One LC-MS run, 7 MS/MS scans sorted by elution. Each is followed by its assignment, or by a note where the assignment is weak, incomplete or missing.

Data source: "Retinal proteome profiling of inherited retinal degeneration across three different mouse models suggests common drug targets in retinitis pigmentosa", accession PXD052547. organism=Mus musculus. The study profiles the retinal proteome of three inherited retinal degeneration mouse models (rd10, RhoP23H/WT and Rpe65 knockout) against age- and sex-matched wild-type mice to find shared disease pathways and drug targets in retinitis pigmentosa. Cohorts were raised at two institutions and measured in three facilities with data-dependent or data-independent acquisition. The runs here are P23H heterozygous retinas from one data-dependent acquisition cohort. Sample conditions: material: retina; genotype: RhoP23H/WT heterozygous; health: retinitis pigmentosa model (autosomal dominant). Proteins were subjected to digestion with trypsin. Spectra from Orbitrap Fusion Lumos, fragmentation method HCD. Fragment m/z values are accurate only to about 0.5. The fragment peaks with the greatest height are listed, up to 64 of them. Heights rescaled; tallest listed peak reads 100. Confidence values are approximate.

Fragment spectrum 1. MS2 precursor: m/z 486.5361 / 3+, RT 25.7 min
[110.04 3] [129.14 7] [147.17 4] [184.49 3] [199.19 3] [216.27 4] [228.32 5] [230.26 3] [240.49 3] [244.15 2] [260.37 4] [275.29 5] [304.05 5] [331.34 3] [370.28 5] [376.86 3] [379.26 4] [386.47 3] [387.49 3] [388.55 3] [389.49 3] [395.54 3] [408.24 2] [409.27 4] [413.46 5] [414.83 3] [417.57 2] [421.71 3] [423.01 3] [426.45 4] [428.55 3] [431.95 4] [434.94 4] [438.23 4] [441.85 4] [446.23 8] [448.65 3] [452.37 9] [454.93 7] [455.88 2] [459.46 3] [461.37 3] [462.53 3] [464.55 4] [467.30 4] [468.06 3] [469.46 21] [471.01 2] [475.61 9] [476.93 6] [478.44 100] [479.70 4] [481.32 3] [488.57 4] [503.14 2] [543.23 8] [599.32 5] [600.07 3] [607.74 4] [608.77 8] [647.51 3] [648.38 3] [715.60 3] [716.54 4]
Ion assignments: none
Suggested sequence: unidentified

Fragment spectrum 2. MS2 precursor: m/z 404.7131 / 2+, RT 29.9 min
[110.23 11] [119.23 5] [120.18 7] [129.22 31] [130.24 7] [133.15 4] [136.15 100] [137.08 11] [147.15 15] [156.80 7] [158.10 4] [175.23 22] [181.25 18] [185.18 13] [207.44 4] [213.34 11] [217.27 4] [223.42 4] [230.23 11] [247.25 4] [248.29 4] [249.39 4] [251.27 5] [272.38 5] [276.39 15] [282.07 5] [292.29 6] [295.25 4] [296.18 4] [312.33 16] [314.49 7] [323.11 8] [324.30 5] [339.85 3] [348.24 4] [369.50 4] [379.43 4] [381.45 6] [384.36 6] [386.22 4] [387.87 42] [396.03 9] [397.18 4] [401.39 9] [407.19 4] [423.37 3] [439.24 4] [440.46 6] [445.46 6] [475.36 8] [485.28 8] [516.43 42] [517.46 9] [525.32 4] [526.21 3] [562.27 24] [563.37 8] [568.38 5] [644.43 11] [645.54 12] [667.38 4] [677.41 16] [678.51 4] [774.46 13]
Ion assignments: 110.23: imm H, 129.22: a1, 158.10: y1-NH3, 175.23: y1, 312.33: y2, 396.03: precursor-H2O++
Suggested sequence: RDPAGHR
Confidence: 90%
Modified residues: none
Error: +2.1 ppm
Bonds covered: 2 of 6
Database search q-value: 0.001

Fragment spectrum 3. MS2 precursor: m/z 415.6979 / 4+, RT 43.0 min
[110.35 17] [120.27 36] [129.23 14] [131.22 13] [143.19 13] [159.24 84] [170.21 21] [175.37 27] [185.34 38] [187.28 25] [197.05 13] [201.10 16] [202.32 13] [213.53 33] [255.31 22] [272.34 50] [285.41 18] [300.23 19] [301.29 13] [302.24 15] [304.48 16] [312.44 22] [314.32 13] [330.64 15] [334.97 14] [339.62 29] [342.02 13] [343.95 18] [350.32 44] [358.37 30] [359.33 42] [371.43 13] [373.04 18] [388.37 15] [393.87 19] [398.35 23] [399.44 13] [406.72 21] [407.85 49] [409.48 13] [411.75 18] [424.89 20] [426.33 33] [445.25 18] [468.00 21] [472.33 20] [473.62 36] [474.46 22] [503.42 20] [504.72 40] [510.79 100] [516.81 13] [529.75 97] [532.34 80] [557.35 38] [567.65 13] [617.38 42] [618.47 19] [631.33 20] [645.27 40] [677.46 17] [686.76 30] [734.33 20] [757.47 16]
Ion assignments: 110.35: imm H, 120.27: imm F, 175.37: y1, 312.44: y2, 371.43: b3-H2O, 426.33: y3, 503.42: y8++, 557.35: y4, 686.76: y5, 757.47: y6
Suggested sequence: LQFHETFAEMNHR
Confidence: 99%
Modified residues: none
Error: +0.1 ppm
Bonds covered: 7 of 12
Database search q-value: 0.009

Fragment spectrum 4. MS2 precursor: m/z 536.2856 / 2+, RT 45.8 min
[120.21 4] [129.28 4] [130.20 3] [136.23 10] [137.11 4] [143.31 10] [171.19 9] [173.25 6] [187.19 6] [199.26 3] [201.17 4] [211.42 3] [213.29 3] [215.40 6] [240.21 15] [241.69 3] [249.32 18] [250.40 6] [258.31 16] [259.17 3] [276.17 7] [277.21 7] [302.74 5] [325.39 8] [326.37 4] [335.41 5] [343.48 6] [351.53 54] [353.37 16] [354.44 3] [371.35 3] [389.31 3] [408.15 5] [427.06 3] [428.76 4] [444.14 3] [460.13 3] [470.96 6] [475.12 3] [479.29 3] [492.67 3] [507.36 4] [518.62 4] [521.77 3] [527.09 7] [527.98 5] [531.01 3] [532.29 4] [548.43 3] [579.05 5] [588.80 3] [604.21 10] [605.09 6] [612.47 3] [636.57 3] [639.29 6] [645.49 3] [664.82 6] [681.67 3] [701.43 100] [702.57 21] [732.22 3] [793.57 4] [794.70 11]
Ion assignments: 143.31: a2, 171.19: b2, 240.21: b3-H2O, 258.31: b3, 276.17: y2, 351.53: y6++, 353.37: b4-H2O, 354.44: b4-H2O iso1, 371.35: b4, 507.36: y4, 604.21: y5, 636.57: b7, 701.43: y6, 702.57: y6 iso1
Suggested sequence: GLSLPPAC[+57.0215]TR
Confidence: 95%
Modified residues: carbamidomethylation on C8
Error: +2.2 ppm
Bonds covered: 7 of 9
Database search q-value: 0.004

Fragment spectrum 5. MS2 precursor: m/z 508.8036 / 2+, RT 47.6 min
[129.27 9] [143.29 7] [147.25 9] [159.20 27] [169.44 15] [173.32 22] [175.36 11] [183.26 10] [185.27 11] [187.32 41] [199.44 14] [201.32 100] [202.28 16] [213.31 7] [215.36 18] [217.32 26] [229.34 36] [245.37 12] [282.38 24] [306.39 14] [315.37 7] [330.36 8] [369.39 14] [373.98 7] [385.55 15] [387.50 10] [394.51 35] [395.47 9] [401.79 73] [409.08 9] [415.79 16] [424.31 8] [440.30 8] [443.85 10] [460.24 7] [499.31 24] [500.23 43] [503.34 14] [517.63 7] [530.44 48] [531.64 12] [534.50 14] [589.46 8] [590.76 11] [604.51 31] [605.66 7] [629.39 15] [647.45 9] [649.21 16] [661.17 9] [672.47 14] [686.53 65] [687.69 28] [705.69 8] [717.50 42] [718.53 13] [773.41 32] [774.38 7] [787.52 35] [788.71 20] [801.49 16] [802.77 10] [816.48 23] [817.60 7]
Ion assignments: 129.27: y1-H2O, 147.25: y1, 173.32: a2, 183.26: b2-H2O, 201.32: b2, 282.38: b3-H2O, 409.08: y7++, 500.23: precursor-H2O++, 503.34: y4, 604.51: y5, 605.66: y5 iso1, 717.50: y6, 718.53: y6 iso1, 816.48: y7, 817.60: y7 iso1
Suggested sequence: VTVLTLQDK
Confidence: 70%
Alternative assignments: none of these (prob. 30%)

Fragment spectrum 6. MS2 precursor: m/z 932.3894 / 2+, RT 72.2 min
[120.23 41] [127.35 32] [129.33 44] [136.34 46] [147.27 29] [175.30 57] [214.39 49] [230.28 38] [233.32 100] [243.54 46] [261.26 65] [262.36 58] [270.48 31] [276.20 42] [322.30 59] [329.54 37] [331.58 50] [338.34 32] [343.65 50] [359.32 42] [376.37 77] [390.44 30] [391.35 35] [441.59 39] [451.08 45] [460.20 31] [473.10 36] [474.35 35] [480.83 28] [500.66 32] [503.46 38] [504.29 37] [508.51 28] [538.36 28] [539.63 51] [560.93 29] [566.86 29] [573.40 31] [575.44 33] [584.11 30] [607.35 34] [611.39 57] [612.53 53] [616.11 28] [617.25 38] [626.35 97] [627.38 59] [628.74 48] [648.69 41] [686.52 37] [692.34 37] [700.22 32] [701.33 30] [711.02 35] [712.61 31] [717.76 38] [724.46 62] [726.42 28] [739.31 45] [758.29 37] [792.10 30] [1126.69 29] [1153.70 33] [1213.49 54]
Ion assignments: 120.23: imm F, 175.30: y1, 233.32: a2, 261.26: b2, 322.30: y2, 376.37: b3, 451.08: y3, 508.51: a4, 607.35: y9++, 611.39: y4, 724.46: y5, 1126.69: y8, 1213.49: y9
Suggested sequence: IFDC[+57.0215]DSLEC[+57.0215]LC[+57.0215]EFR
Confidence: 95%
Modified residues: carbamidomethylation on C4, carbamidomethylation on C9 and carbamidomethylation on C11
Error: +0.3 ppm
Bonds covered: 9 of 13
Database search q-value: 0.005

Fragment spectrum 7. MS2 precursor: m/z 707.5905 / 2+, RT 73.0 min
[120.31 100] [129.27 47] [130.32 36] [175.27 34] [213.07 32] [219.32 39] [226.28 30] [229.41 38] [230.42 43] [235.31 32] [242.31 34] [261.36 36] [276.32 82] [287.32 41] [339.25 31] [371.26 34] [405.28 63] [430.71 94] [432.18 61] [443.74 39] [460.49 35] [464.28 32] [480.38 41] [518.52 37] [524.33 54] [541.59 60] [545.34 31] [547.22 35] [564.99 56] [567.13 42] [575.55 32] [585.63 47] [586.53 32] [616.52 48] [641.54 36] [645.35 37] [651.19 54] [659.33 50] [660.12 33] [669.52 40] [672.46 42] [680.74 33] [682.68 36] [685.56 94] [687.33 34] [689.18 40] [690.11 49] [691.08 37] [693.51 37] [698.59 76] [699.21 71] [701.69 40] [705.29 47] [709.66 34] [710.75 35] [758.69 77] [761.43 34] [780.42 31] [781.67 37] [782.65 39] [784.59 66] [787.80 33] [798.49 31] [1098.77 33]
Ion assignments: none
Suggested sequence: unidentified